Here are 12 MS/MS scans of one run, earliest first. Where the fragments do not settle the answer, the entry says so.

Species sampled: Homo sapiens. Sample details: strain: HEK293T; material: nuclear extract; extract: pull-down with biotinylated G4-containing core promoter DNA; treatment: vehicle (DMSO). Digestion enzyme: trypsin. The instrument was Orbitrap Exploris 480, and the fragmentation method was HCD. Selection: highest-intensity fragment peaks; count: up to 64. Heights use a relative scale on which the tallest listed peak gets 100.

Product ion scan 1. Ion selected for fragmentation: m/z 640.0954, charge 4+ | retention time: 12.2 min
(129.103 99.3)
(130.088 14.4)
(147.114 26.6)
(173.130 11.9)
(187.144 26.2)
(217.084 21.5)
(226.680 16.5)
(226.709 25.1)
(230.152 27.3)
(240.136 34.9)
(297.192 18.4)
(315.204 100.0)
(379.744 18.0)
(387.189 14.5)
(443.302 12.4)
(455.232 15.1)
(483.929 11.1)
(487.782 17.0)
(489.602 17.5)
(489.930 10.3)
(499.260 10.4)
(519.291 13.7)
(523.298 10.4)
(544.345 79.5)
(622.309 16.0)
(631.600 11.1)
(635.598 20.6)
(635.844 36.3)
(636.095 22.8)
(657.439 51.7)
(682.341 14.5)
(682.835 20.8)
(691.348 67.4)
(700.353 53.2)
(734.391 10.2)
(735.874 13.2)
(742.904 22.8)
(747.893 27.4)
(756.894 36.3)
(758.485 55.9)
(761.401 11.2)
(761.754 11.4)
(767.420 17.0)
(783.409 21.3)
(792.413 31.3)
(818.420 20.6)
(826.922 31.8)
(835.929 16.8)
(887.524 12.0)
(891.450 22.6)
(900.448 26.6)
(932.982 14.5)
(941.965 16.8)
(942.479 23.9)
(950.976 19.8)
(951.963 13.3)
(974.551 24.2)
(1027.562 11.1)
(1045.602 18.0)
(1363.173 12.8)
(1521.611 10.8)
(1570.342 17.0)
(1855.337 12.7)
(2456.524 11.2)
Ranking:
1. EKENTNKRPSQSIASETLTKPAK, near certain
Annotated peaks:
ion	m/z
y1-H2O	129.103
y1-NH3	130.088
y1	147.114
internal SE	217.084
a2	230.152
b2-H2O	240.136
y3-H2O	297.192
y3	315.204
y7^2+	379.744
b3	387.189
y4	443.302
y9^2+	487.782
y10^2+	523.298
y5	544.345
parent-H2O^4+	635.598
parent-NH3^4+	635.844
parent-NH3^4+ 13C	636.095
y6	657.439
b12-H2O^2+	691.348
b12^2+	700.353
b13-H2O^2+	747.893
b13^2+	756.894
y7	758.485
y21^3+	767.420
b14-H2O^2+	783.409
b14^2+	792.413
b15-H2O^2+	826.922
b15^2+	835.929
y8	887.524
b16-H2O^2+	891.450
b16^2+	900.448
b17-H2O^2+	941.965
b17^2+	950.976
y9	974.551
y10	1045.602

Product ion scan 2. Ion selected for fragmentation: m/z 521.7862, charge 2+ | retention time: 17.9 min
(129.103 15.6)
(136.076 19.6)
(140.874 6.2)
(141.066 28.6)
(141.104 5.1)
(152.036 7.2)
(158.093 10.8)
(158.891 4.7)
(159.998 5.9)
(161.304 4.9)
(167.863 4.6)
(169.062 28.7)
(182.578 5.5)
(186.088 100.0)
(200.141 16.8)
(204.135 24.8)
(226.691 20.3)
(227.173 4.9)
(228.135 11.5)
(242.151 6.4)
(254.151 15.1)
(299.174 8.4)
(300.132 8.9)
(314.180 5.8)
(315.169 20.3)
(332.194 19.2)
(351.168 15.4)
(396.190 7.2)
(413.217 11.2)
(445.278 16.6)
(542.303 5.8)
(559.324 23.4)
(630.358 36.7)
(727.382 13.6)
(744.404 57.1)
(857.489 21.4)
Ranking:
1. ANINANLQGK, near certain
Annotated peaks:
ion	m/z
y1-H2O	129.103
a2	158.093
b2-NH3	169.062
b2	186.088
internal NI-CO	200.141
y2	204.135
internal NI	228.135
internal LQ	242.151
b3	299.174
internal NAN	300.132
y3-NH3	315.169
y3	332.194
b4-NH3	396.190
b4	413.217
y4	445.278
y5	559.324
y6	630.358
y7-NH3	727.382
y7	744.404
y8	857.489

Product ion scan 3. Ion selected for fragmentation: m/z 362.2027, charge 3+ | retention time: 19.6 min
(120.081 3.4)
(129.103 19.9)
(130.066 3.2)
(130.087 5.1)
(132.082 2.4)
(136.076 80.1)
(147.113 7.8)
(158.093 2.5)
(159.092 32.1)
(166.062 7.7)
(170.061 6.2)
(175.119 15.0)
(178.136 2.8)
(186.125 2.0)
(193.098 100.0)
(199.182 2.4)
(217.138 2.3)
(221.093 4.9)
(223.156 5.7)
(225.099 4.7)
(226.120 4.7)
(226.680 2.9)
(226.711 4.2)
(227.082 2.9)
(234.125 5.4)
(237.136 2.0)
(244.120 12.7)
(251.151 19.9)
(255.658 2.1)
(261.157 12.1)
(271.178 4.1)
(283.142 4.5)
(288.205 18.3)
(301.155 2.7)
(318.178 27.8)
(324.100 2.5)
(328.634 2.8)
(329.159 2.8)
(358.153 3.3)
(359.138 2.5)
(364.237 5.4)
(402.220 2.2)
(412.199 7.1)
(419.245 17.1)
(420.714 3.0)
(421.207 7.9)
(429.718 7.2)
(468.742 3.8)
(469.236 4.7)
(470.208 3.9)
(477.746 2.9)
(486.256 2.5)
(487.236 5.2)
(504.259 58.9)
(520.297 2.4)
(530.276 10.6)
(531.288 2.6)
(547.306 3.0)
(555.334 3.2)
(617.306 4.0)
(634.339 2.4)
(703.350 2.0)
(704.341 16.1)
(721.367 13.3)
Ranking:
1. LLHSSQMLR, near certain
Annotated peaks:
ion	m/z
y1-NH3	158.093
y1	175.119
a2	199.182
y2-NH3	271.178
y2	288.205
b3	364.237
y3-NH3	402.220
y3	419.245
y7-H2O^2+	420.714
y7-NH3^2+	421.207
y7^2+	429.718
y8-NH3^2+	477.746
y8^2+	486.256
b5-H2O	520.297
y4-NH3	530.276
y4	547.306
y5-NH3	617.306
y5	634.339
y6-H2O	703.350
y6-NH3	704.341
y6	721.367

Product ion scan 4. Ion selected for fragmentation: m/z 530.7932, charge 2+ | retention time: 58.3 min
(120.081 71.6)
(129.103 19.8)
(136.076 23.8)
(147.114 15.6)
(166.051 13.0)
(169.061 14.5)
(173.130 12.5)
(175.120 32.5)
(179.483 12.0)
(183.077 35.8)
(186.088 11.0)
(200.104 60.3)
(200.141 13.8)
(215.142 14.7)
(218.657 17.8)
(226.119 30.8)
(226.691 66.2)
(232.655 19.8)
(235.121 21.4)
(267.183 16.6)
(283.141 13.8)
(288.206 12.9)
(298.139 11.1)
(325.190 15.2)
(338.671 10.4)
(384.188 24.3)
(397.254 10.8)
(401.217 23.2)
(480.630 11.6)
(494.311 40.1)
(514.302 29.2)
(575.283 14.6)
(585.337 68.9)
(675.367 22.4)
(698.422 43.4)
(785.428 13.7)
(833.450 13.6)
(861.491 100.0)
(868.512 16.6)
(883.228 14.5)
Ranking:
1. AQYLALPER, near certain
Annotated peaks:
ion	m/z
immonium Y	136.076
y1	175.120
b2-NH3	183.077
b2	200.104
y3-NH3	384.188
y3	401.217
y4	514.302
y5	585.337
y6	698.422
y7	861.491

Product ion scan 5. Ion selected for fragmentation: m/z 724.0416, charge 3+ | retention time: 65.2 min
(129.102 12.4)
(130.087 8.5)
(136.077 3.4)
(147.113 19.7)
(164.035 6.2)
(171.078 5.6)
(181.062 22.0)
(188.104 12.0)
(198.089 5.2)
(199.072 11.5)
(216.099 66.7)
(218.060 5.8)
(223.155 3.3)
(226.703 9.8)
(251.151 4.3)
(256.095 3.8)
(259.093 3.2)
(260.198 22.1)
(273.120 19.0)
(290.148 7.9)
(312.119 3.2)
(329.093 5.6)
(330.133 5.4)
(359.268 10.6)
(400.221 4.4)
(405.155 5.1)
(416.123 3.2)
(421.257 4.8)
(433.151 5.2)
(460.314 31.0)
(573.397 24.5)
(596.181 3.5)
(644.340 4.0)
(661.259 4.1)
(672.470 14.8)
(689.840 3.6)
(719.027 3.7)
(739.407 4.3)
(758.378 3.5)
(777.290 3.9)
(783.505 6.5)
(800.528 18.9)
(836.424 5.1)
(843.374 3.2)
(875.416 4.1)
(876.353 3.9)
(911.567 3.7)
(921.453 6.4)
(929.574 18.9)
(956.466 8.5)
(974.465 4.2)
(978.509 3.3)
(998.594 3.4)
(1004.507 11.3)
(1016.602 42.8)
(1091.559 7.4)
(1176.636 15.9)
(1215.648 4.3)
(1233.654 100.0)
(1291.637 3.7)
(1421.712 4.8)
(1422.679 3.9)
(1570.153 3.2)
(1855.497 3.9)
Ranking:
1. NTLAVHLMAQGLYNHSTTAK, very likely
Annotated peaks:
ion	m/z
y1-H2O	129.102
y1-NH3	130.087
immonium Y	136.077
y1	147.113
a2	188.104
b2-H2O	198.089
b2-NH3	199.072
b2	216.099
b4	400.221
internal LAVH	421.257
y6	644.340
y7	758.378
y15^2+	836.424
y8	921.453
y10	1091.559
y13	1421.712
Likely co-fragmented peptide: SQGC[+57.0215]SEQVLTVLK (2+, m/z 724.87): y2 260.198, b3 273.120, y3 359.268, b4 433.151, y4 460.314, y5 573.397, y6 672.470, b7 777.290, y7 800.528, b8 876.353, y8 929.574, y9 1016.602, y10 1176.636, y11 1233.654

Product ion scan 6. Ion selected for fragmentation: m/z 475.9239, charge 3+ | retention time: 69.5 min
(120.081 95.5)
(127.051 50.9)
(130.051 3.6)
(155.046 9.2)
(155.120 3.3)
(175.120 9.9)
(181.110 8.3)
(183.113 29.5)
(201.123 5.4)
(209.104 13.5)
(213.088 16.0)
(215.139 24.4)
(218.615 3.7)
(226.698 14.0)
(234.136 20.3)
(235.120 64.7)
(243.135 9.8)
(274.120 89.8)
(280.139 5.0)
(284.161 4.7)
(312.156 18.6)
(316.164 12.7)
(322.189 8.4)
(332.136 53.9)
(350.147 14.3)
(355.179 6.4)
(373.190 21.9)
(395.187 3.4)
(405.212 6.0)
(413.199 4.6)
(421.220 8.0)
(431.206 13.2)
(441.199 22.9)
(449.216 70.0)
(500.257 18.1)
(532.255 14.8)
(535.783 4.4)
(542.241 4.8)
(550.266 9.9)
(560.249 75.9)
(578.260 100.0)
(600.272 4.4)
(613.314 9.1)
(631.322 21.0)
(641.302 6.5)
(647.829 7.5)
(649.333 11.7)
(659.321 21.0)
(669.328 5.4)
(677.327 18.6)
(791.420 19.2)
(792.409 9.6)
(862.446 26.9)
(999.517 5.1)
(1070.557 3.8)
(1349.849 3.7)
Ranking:
1. IEIAHALC[+57.0215]LTER, very likely
Annotated peaks:
ion	m/z
y1	175.120
a2	215.139
b2	243.135
y3	405.212
y8^2+	500.257
y9^2+	535.783
y11-H2O^2+	647.829
y6	791.420
y7	862.446
y8	999.517
y9	1070.557

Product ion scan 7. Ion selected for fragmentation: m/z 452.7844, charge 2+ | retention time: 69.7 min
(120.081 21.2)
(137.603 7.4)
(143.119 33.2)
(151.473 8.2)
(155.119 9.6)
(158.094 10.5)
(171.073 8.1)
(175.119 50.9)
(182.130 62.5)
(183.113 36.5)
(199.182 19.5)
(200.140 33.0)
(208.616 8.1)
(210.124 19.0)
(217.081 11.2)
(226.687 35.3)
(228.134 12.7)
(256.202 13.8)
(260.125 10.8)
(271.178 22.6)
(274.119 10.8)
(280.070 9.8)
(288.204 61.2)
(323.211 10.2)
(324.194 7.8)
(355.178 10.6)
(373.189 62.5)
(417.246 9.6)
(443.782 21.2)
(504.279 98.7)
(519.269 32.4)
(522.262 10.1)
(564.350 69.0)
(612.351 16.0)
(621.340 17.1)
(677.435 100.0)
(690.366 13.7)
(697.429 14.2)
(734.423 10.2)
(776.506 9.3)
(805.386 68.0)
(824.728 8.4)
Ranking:
1. QVLLYLR, very likely
Annotated peaks:
ion	m/z
y1-NH3	158.094
y1	175.119
a2	200.140
b2-H2O	210.124
b2	228.134
y2-NH3	271.178
y2	288.204
b3-H2O	323.211
b3-NH3	324.194
parent-H2O^2+	443.782
y4	564.350
y5	677.435
y6	776.506

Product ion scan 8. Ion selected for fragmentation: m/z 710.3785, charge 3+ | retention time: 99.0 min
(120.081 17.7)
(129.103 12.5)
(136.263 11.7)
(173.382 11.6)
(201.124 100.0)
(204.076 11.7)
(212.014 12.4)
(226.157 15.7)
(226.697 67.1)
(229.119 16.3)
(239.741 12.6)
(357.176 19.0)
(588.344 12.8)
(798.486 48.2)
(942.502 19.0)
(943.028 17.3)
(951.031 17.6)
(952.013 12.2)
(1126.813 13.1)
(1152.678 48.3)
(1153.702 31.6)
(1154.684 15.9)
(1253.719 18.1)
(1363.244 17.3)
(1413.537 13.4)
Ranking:
1. DIQLENYTPKEPLTLQAR, very likely
Annotated peaks:
ion	m/z
a2	201.124
internal PK	226.157
b2	229.119
b3	357.176
y5	588.344
y7	798.486
b16^2+	942.502
y10	1152.678
y11	1253.719

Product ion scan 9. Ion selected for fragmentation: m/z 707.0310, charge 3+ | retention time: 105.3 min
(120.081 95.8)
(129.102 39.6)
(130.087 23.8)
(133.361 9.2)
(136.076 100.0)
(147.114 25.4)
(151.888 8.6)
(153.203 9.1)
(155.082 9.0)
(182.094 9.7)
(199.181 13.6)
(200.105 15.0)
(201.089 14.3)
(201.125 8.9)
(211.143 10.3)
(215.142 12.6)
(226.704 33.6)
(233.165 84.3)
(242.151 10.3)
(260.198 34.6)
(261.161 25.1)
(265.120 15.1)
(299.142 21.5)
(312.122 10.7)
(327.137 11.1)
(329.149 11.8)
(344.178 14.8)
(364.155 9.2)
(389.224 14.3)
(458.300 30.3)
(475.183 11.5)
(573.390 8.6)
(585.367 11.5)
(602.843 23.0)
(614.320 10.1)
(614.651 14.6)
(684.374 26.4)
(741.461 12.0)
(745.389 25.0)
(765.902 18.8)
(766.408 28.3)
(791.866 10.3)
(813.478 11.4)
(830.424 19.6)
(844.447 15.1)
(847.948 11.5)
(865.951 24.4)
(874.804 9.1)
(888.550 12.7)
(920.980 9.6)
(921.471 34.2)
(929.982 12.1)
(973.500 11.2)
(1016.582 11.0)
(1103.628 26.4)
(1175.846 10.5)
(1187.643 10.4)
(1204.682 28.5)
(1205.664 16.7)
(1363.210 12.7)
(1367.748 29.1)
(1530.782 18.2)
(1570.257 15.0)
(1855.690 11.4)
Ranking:
1. FLQAEYYTSQFRPVELK, near certain
Annotated peaks:
ion	m/z
immonium F	120.081
y1-H2O	129.102
y1-NH3	130.087
immonium Y	136.076
y1	147.114
internal QA	200.105
internal AE	201.089
a2	233.165
internal LQ	242.151
y2	260.198
b2	261.161
internal YT	265.120
internal YY-CO	299.142
internal YY	327.137
internal QAE	329.149
internal AEY	364.155
b3	389.224
y5	585.367
y10^2+	602.843
y11^2+	684.374
y6	741.461
y12^2+	765.902
y12^2+ 13C	766.408
y13^2+	830.424
y14^2+	865.951
y7	888.550
y15-H2O^2+	920.980
y15-NH3^2+	921.471
y15^2+	929.982
y8	1016.582
y9	1103.628
y10-NH3	1187.643
y10	1204.682
y11	1367.748
y12	1530.782

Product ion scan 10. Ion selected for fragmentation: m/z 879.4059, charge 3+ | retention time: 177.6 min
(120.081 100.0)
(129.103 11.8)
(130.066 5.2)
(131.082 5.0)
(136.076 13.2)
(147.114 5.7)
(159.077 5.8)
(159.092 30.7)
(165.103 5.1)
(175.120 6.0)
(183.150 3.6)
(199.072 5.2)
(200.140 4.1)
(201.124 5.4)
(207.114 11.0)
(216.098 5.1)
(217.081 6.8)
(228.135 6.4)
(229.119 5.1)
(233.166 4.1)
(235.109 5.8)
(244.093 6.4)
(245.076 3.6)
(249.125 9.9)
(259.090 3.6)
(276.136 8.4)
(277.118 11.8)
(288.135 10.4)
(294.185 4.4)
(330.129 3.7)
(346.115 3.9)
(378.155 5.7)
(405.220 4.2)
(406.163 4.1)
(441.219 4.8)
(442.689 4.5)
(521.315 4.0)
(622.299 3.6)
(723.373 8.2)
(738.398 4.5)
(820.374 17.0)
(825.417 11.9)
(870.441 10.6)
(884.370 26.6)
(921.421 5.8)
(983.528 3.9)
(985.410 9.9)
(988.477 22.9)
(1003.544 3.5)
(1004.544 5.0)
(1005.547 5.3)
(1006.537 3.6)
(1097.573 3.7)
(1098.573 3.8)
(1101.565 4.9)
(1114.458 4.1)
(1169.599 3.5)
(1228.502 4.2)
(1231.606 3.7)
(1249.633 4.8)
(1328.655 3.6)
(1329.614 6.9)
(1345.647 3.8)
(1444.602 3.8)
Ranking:
1. MVM[+15.9949]ISLEGEDGLDEIYSFSESLR, toss-up
2. M[+15.9949]VMISLEGEDGLDEIYSFSESLR, long shot
Annotated peaks (first sequence):
ion	m/z
immonium F	120.081
immonium Y	136.076
y1	175.120
b3	378.155
y7	825.417
y8	988.477
y9	1101.565
y11	1345.647
Likely co-fragmented peptide: FQDMMGHGSDYSLSEVLWVC[+57.0215]ANLFSDVQFK (4+, m/z 878.40): y1 147.114, b2 276.136, y2 294.185, y4 521.315, y6 723.373, y7 870.441, y8 983.528, y9 1097.573

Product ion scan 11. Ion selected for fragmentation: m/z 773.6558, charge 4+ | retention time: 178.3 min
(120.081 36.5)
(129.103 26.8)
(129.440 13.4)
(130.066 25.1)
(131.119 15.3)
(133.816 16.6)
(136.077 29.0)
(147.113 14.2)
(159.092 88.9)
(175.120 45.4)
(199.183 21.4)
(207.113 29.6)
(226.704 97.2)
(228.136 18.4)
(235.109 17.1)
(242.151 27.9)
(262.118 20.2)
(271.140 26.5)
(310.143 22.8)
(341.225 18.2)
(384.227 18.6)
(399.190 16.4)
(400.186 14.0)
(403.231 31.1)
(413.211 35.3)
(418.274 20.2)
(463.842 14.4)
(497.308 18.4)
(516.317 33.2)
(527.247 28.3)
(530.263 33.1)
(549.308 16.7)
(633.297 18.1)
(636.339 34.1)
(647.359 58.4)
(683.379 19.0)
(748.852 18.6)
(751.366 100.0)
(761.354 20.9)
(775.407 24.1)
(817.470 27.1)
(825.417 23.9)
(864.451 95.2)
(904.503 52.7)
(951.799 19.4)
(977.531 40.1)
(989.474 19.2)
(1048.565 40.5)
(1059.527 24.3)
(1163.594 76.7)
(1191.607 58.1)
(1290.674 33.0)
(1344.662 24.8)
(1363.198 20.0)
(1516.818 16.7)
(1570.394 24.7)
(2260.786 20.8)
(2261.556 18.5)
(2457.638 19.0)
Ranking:
1. FNSEILC[+57.0215]AALWGVNLLVGTESGLMLLDR, very likely
Annotated peaks:
ion	m/z
immonium F	120.081
immonium W	159.092
y1	175.120
b2	262.118
internal GVN	271.140
internal GVNL	384.227
y3	403.231
y4	516.317
y5	647.359
y7	817.470
y8	904.503
y11	1191.607
y12	1290.674
b12-H2O	1344.662
y25-H2O^2+	1363.198
y14	1516.818
Likely co-fragmented peptide: YAPTEAQLNAVDALIDSMSLAK (3+, m/z 774.39): y1 147.113, b2 235.109, y5 549.308, y6 636.339, y7 751.366, b7 761.354, y8 864.451, y9 977.531, y11 1163.594

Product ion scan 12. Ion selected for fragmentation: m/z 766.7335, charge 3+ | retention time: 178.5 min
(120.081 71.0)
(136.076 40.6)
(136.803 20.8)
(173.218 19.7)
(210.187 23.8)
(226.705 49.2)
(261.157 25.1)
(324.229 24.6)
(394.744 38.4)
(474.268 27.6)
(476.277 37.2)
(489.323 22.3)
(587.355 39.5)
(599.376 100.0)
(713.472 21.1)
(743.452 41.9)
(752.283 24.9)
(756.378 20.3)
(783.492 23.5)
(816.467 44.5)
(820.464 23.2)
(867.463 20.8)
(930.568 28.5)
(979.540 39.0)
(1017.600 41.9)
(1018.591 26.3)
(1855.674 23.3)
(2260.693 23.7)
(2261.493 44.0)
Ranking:
1. RKDGVFLYFEDNAGVIVNNK, very likely
Annotated peaks:
ion	m/z
immonium F	120.081
immonium Y	136.076
y2	261.157
y4	474.268
y5	587.355
y7	743.452
b7	816.467
b8	979.540